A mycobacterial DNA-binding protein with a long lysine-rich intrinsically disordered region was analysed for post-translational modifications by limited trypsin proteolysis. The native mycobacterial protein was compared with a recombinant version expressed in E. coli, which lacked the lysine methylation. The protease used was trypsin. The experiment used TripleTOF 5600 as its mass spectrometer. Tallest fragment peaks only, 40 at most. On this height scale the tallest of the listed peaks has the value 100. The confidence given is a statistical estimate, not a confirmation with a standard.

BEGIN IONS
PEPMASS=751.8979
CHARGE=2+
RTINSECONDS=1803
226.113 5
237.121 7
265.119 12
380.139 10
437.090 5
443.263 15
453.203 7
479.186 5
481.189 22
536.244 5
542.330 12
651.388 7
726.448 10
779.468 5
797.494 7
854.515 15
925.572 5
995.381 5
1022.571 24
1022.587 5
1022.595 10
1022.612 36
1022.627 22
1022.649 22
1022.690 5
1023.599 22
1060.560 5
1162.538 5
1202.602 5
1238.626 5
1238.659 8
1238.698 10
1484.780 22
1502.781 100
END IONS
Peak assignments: 443.263 [y5], 542.330 [y6 +V], 726.448 [y8 +AL], 797.494 [y9 +A], 854.515 [y10 +G], 1022.595 [y12 +PA], 1238.659 [y14 +DT], 265.119 [b2 +YT], 380.139 [b3 +D], 481.189 [b4 +T], 1202.602 [b13], 237.121 [a2], 1502.781 [precursor]
Rank 1: YTDTPAGAALVAAGPK
Confidence: 99%
Formula: C67H107N17O22
Precursor error: +2.4 ppm
Matched intensity: 50%
Backbone bonds with an ion: 9 of 15
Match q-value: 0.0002
Protein match: Phosphoenolpyruvate carboxykinase (ATP) (pckA, Q8X733)
Position in protein: 524-539
Organism: Escherichia coli
Order not shown by the fragments: Y1-T2, P5-A6, A9-L10, G14-K16